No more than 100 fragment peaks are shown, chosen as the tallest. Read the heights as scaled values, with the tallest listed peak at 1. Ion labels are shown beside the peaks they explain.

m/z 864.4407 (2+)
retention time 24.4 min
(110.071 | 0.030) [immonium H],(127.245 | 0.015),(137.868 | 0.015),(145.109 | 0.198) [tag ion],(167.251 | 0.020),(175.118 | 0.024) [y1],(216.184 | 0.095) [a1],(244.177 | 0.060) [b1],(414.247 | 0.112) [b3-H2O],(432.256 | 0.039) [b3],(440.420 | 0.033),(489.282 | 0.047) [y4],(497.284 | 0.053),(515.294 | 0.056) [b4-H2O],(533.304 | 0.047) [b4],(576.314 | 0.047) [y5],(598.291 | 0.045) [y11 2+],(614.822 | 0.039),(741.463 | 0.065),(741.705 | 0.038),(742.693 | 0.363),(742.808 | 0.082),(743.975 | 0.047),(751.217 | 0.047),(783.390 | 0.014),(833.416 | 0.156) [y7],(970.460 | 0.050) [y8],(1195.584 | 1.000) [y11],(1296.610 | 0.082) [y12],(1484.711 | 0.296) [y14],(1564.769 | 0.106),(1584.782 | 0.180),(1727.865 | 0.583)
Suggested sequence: [+144.1021]-VSTTPGAHQESNSIR
Estimated probability: 99%
Could also be: nothing close
Elemental formula: C68[13C]3H118N23[15N]O26; Monoisotopic mass: 1726.8720 Da; Precursor mass error: -3.0 ppm; Backbone bonds with an ion: 8 of 14; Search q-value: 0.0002; Measured neutral mass: 1726.867 Da

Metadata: The sample was obtained from Neisseria gonorrhoeae. Recorded for this sample: material: cells; medium: GC agar; time: 20 h growth; extract: whole-cell lysate, tryptic peptides; itraq channels: reference strain ATCC 49226 (114) and three cephalosporin-resistant clinical isolates (115, 116, 117). Protease used: trypsin. Which instrument? Q Exactive.